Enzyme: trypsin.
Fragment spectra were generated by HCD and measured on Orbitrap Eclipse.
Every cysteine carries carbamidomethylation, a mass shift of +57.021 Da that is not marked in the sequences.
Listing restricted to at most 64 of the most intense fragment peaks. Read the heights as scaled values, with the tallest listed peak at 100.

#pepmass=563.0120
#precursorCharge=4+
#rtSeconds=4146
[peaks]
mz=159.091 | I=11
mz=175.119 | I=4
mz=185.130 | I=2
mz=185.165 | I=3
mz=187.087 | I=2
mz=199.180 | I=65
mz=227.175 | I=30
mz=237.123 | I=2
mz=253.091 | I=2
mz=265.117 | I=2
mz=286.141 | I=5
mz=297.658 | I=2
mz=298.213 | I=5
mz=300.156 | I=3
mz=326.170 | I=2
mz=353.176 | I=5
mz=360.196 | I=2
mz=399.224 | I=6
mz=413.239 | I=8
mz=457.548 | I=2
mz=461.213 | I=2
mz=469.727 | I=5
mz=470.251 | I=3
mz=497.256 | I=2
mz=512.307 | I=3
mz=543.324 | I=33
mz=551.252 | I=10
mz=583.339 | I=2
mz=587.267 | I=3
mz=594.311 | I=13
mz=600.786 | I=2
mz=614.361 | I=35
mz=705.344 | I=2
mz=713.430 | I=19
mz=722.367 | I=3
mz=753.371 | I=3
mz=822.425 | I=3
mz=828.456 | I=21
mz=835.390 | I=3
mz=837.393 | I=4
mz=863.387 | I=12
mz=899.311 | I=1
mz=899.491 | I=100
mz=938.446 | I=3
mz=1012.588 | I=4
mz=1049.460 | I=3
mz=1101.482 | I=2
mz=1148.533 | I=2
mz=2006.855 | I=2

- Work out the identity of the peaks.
  594.311 is y5+; 863.387 is b7+; 159.091 is imm(W); 551.252 is y9++; 353.176 is y6-NH3++; 469.727 is y8++; 175.119 is y1+; 837.393 is y7+; 1049.460 is b8+; 938.446 is y8+; 835.390 is a7+; 587.267 is b5+; 722.367 is y6+; 497.256 is y4+; 297.658 is y5++; 705.344 is y6-NH3+; 1148.533 is b9+; 600.786 is y10++; 461.213 is y8-NH3++; 360.196 is y3+

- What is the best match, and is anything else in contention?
  VSREDFEWVYTDQPHANR 0.99
Another precursor seems to contribute: LIADVAPSAIR [z=2] - 227.175 is b2+; 298.213 is b3+; 413.239 is b4+; 512.307 is b5+; 543.324 is y5+; 583.339 is b6+; 614.361 is y6+; 713.430 is y7+; 828.456 is y8+; 899.491 is y9+